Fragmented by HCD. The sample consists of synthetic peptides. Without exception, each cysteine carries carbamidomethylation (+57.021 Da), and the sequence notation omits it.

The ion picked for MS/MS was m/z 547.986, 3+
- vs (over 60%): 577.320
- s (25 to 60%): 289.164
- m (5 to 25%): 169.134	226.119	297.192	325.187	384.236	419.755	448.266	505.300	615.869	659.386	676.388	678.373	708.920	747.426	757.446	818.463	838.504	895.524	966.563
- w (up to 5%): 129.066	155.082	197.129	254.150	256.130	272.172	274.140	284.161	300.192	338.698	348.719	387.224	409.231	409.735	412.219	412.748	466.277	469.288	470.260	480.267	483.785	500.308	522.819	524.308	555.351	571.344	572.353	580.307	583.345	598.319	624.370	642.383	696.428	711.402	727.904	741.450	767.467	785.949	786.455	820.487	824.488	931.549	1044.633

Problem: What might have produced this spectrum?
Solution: {"AGPVSSVLLAAVPAHPR": "secure"}

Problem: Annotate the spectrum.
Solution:
129.066 → b2
155.082 → int GP
169.134 → int PV-CO
197.129 → int PV
226.119 → b3
254.150 → int GPV
256.130 → int VSS-H2O
272.172 → y2
274.140 → int VSS
284.161 → int PVS
289.164 → y5²⁺
297.192 → a4
300.192 → int SVL
325.187 → b4
338.698 → y6²⁺
387.224 → int SSVL
409.231 → y3
409.735 → y8²⁺
412.219 → b5
466.277 → y9²⁺
470.260 → int PVSSV
480.267 → y4
505.300 → y15³⁺
522.819 → y10²⁺
524.308 → y16³⁺
572.353 → y11²⁺
577.320 → y5
580.307 → b7-H2O
583.345 → int PVSSVL
598.319 → b7
615.869 → y12²⁺
659.386 → y13²⁺
676.388 → y6
708.920 → y14²⁺
711.402 → b8
747.426 → y7
757.446 → y15²⁺
785.949 → y16²⁺
786.455 → y16²⁺ 13C
818.463 → y8
824.488 → b9
895.524 → b10
931.549 → y9
966.563 → b11
1044.633 → y10